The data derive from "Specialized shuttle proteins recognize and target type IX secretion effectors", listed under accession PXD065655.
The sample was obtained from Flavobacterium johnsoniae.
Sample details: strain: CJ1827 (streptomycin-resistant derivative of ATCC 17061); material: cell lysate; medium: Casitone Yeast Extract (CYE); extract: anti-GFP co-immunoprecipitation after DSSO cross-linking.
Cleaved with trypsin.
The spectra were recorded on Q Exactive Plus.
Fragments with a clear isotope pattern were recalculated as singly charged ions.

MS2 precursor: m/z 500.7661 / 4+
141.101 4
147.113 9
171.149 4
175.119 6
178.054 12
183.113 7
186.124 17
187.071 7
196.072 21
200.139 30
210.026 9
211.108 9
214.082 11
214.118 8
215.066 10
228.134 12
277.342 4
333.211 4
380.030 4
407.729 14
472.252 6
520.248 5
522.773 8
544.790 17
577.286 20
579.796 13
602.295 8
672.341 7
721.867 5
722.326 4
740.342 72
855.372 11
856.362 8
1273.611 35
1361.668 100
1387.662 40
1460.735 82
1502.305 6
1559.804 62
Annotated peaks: 175.119 -> y1, 544.790 -> y9++, 1361.668 -> y12, 1460.735 -> y13, 1559.804 -> y14, 472.252 -> y17++++, 228.134 -> b2, 721.867 -> y13-H2O++, 211.108 -> b2-NH3, 200.139 -> a2, 186.124 -> int(NV-CO), 214.118 -> int(NV)
Call: NLNVVVGSEHTH(+57.02)GAQKPR
Certainty: 20%
Close rivals: NLNVVVGSEH(+57.02)THGAQKPR 15%; none of these 65%